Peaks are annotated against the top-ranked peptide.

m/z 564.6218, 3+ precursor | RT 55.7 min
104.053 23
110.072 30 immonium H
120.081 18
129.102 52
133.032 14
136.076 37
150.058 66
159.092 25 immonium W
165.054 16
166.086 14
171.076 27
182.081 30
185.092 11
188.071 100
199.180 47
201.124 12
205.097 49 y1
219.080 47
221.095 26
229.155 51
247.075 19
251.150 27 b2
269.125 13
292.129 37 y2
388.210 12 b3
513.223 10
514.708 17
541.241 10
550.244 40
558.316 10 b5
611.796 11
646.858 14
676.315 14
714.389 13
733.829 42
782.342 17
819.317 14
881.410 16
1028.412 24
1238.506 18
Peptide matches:
#1 LHHGLTSDNKPSLSW	very likely, 90%
Calculated mass: 1690.8427 Da; Error: +0.5 ppm; Explained intensity: 18%; Protein's organism: Homo sapiens; Stretches of unproven order: L1-H2, G4-L5, T6-L13

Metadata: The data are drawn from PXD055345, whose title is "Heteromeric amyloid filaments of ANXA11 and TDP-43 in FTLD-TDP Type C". The sample was prepared from Homo sapiens. The sample: material: prefrontal cortex, sarkosyl-insoluble filament extract; clinical group: FTLD-TDP type C; extract: sarkosyl-insoluble, chymotrypsin digest; fraction: 1. Digestion enzyme: chymotrypsin. Instrument: Q Exactive Plus; fragmentation: HCD.